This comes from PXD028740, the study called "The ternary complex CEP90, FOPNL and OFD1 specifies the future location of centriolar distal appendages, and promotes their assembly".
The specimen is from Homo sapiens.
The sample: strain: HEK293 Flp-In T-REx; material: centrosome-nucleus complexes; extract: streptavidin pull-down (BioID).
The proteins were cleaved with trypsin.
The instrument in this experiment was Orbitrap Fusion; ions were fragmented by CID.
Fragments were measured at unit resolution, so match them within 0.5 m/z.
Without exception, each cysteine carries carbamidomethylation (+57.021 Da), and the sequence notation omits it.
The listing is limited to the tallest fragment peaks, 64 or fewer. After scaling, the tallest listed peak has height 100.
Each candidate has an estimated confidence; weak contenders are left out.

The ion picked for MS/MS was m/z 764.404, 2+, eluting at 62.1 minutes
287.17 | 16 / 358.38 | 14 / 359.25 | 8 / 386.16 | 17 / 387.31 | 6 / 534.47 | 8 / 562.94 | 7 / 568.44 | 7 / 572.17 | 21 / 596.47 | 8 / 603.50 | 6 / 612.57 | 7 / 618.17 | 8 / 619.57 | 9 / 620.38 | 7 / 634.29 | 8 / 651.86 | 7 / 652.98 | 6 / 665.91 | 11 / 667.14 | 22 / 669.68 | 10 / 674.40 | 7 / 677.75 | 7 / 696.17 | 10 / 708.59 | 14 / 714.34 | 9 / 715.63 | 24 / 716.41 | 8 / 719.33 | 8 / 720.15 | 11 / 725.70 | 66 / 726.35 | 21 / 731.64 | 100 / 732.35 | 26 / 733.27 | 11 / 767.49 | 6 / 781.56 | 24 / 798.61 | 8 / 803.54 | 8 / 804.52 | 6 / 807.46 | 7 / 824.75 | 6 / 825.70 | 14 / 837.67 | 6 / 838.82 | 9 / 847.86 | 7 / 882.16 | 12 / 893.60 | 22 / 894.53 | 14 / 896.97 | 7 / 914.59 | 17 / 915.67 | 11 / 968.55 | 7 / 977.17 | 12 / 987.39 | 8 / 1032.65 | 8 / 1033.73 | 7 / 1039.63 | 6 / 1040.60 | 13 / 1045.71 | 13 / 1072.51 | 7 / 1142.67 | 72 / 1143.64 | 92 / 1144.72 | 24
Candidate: ATNVPLEAINEQTK
Confidence: 99%
Chemical formula: C65H110N18O24
Calculated mass: 1526.7940 Da
Explained intensity: 33%
Backbone bonds with an ion: 7 of 13
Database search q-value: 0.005
Protein: Eukaryotic translation initiation factor 5B (EIF5B, O60841)
Measured neutral mass: 1526.793 Da
Order not fixed by the main ion series: A1-N3, N10-K14
Assigned peaks: {"y5": 619.57, "y6": 732.35, "y7": 803.54, "y9": 1045.71, "y10": 1142.67, "y10^2+": 572.17, "b3": 287.17, "b4": 386.16, "b6": 596.47, "b7": 725.70, "y6-H2O": 714.34, "y8-H2O": 914.59, "a6": 568.44, "a4 or y3-H2O": 358.38, "y6 iso1": 733.27, "y8-H2O iso1": 915.67}